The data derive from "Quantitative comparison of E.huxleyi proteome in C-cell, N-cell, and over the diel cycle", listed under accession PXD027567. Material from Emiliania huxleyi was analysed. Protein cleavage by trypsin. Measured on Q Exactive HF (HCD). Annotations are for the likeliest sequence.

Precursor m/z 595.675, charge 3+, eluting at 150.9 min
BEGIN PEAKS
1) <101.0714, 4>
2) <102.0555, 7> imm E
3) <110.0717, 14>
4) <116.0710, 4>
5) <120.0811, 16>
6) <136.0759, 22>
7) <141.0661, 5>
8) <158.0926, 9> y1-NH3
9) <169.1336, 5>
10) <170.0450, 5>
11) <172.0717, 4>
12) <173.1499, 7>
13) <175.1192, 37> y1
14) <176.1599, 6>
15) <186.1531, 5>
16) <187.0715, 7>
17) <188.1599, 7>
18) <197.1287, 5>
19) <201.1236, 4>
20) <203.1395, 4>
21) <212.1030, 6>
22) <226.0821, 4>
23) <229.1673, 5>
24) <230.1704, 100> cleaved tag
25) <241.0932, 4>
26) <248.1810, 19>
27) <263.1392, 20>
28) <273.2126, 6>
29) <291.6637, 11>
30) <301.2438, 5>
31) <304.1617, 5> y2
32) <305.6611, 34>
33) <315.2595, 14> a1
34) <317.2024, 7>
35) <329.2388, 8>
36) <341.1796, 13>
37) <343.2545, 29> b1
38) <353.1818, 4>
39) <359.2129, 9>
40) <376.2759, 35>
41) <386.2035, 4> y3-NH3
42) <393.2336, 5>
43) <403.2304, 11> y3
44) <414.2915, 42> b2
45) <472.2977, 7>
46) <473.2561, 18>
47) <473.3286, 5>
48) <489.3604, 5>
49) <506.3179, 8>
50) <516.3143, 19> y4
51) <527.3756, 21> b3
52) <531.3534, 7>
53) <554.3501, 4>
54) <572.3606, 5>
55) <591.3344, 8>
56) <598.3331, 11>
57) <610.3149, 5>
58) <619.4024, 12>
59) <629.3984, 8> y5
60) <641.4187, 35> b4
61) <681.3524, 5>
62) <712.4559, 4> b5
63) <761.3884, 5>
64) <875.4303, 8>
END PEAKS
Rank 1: [+229.1629]-IALNAGENGSIIVER
Conf.: 99%
Modifications: a TMT 6/10/11-plex tag on the N-terminus; Chemical formula: C74[13C]4H134N21[15N]O25; Theoretical neutral mass: 1783.9995 Da; Protein match: Chaperonin GroEL, chloroplastic (groEL, Q4G3D5); Residues: 456-470; Neutral mass: 1784.003 Da; Residues the ladder does not order: G6-S10